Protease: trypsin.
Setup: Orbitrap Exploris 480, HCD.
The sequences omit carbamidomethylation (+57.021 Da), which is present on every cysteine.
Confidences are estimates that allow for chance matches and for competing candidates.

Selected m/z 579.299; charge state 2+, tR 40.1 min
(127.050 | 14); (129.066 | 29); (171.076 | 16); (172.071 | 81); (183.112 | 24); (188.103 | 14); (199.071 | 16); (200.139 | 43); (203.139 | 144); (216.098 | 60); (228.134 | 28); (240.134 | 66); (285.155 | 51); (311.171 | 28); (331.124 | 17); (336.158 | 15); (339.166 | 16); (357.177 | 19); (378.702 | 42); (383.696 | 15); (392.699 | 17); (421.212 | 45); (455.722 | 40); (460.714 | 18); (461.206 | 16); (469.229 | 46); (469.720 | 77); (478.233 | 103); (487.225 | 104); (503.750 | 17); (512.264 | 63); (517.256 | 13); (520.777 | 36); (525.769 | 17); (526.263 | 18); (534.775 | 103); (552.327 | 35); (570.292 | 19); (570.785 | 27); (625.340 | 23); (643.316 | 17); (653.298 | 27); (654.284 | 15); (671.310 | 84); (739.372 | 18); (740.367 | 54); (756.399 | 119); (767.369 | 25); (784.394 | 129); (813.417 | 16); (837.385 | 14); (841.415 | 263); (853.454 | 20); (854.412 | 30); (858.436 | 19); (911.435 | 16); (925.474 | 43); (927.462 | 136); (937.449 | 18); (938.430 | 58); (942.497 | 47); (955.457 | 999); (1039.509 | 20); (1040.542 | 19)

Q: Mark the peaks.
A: 203.139 y2; 942.497 y9; 216.098 b2; 331.124 b3; 487.225 b4; 671.310 b6; 336.158 b6(2+); 784.394 b7; 392.699 b7(2+); 841.415 b8; 421.212 b8(2+); 955.457 b9; 478.233 b9(2+); 534.775 b10(2+); 357.177 y4-NH3; 925.474 y9-NH3; 1039.509 y10-NH3; 199.071 b2-NH3; 653.298 b6-H2O; 654.284 b6-NH3; 767.369 b7-NH3; 383.696 b7-H2O(2+); 937.449 b9-H2O; 938.430 b9-NH3; 469.229 b9-H2O(2+); 469.720 b9-NH3(2+); 525.769 b10-H2O(2+); 526.263 b10-NH3(2+); 188.103 a2; 643.316 a6; 756.399 a7; 813.417 a8; 927.462 a9; 570.292 precursor-H2O(2+); 570.785 precursor-NH3(2+); 172.071 internal-GN; 200.139 internal-NL-CO; 228.134 internal-NL; 285.155 internal-IGN

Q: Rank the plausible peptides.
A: TNDRPSIGNLA
Confidence in the match: high